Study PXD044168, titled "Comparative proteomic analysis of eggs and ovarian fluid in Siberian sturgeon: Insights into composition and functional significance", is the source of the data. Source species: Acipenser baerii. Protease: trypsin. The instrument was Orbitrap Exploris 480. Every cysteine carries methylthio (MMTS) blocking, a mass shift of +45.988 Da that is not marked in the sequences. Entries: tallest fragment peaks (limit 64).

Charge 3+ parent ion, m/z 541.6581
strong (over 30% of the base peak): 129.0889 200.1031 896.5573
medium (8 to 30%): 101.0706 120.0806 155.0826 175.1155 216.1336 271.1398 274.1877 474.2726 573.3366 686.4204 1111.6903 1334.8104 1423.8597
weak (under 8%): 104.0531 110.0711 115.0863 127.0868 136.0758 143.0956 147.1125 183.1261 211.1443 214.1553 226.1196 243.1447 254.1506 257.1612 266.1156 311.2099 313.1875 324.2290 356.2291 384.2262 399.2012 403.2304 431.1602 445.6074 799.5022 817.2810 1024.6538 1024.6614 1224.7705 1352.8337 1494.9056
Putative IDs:
1) GAAAQLSKPLLVAEVR - secure, 99%
Modified residues: none; Precursor mass error: +0.6 ppm; Share of listed intensity explained: 72%; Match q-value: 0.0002; Neutral mass: 1621.952 Da
Matched peaks:
a2	101.0706
y1	175.1155
b3	200.1031
internal-PL	211.1443
internal-SK	216.1336
a4	243.1447
y2-NH3	257.1612
b4	271.1398
y2	274.1877
internal-AQL	313.1875
internal-PLL	324.2290
internal-AAQL	384.2262
b5	399.2012
y3	403.2304
y4	474.2726
y5	573.3366
y6	686.4204
y7	799.5022
y8	896.5573
y9	1024.6538
y10	1111.6903
y11	1224.7705
y12-H2O	1334.8104
y12	1352.8337
y13	1423.8597
y14	1494.9056